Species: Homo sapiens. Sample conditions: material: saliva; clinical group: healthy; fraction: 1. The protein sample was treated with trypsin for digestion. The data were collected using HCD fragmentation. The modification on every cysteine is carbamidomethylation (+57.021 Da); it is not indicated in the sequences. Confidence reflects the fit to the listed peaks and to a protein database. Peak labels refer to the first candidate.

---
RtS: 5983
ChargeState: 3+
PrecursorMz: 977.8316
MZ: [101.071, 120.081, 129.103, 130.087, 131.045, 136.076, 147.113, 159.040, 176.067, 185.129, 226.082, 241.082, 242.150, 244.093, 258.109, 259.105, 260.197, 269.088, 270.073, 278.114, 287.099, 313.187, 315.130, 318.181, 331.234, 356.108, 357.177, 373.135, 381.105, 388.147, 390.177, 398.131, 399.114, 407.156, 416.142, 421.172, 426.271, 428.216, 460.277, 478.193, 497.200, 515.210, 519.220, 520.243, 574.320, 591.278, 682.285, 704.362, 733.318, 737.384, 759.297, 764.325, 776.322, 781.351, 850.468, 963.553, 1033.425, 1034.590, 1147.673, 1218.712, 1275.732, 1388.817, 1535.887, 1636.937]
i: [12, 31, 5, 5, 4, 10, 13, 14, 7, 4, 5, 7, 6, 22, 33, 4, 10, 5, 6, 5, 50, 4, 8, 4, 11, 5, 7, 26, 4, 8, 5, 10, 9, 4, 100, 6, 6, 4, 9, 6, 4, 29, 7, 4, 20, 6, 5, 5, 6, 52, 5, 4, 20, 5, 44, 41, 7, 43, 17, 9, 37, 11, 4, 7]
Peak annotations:
| m/z | ion |
|---|---|
| 147.113 | y1 +K |
| 260.197 | y2 +L |
| 331.234 | y3 +A |
| 460.277 | y4 +E |
| 574.320 | y5 +N |
| 737.384 | y6 +Y |
| 850.468 | y7 +I |
| 963.553 | y8 +L |
| 1034.590 | y9 +A |
| 1147.673 | y10 +L |
| 1218.712 | y11 +A |
| 1275.732 | y12 +G |
| 1388.817 | y13 +L |
| 1535.887 | y14 +F |
| 1636.937 | y15 +T |
| 159.040 | b1 +(+43.01)-D |
| 287.099 | b2 +Q |
| 416.142 | b3 +E |
| 515.210 | b4 +V |
| 776.322 | b6 +NF |
| 1033.425 | b8 +QE |
| 129.103 | y1-18 |
| 130.087 | y1-17 |
| 269.088 | b2-18 |
| 270.073 | b2-17 |
| 398.131 | b3-18 |
| 399.114 | b3-17 |
| 497.200 | b4-18 |
| 759.297 | b6-17 |
| 131.045 | a1 |
| 259.105 | a2 |
| 388.147 | a3 |
| 185.129 | int AL |
| 226.082 | int NE-18 |
| 242.150 | int LGA |
| 244.093 | int NE |
| 258.109 | int QE |
| 278.114 | int YN |
| 313.187 | int GALA |
| 315.130 | int NEA |
| 318.181 | int FLG |
| 357.177 | int QEV |
| 390.177 | int NFQ |
| 407.156 | int YNE |
| 421.172 | int QEY |
| 428.216 | int NEAL |
| 478.193 | int YNEA |
| 519.220 | int NFQE |
| 520.243 | int QEYV |
| 101.071 | imm(Q) |
| 120.081 | imm(F) |
| 136.076 | imm(Y) |
Sequences that fit:
- (+43.01)-DQEVNFQEYVTFLGALALIYNEALK (confidence 0.99)
Mods: carbamylation on the N-terminus
Chemical formula: C135H203N31O42
Calculated mass: 2930.4702 Da
Protein: Protein S100-A6 (S100A6, P06703)
Taxon: Homo sapiens
Measured neutral mass: 2930.473 Da
Residues the ladder does not order: N5-F6, Q7-E8, Y9-V10